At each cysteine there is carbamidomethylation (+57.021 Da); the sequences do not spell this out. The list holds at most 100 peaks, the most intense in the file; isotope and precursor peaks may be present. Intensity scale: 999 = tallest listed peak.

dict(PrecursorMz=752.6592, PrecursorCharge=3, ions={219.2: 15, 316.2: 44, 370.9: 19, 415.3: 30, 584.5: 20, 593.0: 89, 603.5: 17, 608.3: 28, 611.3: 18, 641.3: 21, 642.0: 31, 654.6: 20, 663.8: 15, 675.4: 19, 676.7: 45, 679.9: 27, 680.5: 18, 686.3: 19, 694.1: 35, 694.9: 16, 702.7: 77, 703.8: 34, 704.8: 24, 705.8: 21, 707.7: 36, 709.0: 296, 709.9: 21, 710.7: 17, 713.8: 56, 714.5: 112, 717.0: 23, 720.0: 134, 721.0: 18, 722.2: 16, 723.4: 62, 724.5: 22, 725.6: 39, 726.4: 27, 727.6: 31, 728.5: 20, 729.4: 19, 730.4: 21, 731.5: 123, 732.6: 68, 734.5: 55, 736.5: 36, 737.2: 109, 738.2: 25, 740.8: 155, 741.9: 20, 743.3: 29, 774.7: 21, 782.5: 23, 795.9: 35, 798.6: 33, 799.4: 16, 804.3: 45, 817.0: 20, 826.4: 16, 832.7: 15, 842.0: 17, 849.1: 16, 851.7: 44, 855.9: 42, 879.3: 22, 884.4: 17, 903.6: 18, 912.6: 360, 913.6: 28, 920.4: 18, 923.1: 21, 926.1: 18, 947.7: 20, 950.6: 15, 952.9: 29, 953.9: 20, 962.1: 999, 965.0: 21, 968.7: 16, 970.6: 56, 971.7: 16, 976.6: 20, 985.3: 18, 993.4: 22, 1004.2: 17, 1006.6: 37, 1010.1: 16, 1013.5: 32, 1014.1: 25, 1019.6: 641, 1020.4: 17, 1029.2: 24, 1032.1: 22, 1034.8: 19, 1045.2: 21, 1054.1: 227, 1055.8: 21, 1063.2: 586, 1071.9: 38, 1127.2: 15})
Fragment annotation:
593.0	b9++
740.8	b11++ +T[Phospho]D
855.9	b13++ +DD
912.6	b14++ +L
962.1	b15++ +V
1019.6	b16++ +D
1063.2	b17++ +S
709.0	b17+++
415.3	y4-H2O+
723.4	b6-NH3+
1014.1	b17-H3PO4++
1054.1	b17-H2O++
720.0	p-H3PO4+++
724.5	b6-NH3+ 13C
Best hit: KPKQEEEEWT[Phospho]DDDLVDSL
Assignment confidence: 99%
Error: +1.7 ppm; Share of listed intensity explained: 60%; Bonds covered: 7 of 17; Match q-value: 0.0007; Observed mass: 2254.956 Da; Stretches of unproven order: K1-W9, T10-D11

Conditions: This one is from Mus musculus. Proteins extracted from secondary neurospheres, digested, phosphopeptides enriched by HAMMOC (hydroxy acid-modified metal oxide chromatography), label-free nanoLC-MS/MS on LTQ Orbitrap, Mascot search, phosphopeptide peak areas clustered. The sample: material: secondary neurospheres (neural stem cells). Peptides were generated by digestion with trypsin. The peptides were measured on LTQ Orbitrap. Fragment m/z values are accurate only to about 0.5.